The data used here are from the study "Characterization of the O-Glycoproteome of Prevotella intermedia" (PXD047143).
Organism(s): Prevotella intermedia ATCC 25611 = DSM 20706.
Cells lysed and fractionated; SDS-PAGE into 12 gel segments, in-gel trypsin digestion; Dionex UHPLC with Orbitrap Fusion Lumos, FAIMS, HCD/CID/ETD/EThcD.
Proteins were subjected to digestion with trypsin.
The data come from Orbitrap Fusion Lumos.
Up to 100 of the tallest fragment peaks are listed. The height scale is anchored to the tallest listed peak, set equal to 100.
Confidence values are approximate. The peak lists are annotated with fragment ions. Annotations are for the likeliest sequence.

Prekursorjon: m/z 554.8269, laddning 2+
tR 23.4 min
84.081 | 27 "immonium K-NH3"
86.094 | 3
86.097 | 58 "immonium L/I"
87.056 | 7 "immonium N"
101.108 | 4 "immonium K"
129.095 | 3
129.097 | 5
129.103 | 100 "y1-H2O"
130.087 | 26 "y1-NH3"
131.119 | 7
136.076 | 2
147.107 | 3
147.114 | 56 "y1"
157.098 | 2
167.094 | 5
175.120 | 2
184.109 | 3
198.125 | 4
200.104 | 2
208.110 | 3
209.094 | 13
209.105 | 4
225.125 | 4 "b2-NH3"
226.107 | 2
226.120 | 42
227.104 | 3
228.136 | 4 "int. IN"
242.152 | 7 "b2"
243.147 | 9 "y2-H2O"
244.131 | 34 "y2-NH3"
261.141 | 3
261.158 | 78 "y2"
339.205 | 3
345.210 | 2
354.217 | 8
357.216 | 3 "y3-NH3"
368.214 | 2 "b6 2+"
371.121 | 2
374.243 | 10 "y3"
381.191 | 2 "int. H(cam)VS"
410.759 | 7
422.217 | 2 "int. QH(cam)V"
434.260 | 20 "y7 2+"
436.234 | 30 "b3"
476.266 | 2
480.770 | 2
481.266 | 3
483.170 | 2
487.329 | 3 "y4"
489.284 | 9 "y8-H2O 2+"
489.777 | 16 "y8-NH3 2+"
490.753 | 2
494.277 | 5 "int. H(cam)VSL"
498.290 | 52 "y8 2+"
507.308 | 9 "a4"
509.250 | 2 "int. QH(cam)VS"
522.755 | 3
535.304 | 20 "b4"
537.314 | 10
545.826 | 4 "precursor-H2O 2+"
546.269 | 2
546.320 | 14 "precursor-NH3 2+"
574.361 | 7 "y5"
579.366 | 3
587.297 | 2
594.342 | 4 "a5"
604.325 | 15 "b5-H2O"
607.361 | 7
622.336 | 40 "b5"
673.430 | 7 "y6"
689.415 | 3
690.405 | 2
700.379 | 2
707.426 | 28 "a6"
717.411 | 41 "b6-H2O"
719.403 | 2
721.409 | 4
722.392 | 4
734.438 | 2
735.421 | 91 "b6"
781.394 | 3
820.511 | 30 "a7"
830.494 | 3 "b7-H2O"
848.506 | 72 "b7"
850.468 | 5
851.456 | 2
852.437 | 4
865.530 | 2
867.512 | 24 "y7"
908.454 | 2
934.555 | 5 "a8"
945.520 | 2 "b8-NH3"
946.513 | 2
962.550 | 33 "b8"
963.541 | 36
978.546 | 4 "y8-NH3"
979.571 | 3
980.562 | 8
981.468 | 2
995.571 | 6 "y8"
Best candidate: IQH(cam)VSLINK - 0.90
PTMs: carbamidomethylation on H3
Calculated monoisotopic mass: 1107.6400 Da
Error: -0.7 ppm
Matched intensity: 80%
Cleavages seen: 8 of 8
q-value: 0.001
Stretches of unproven order: none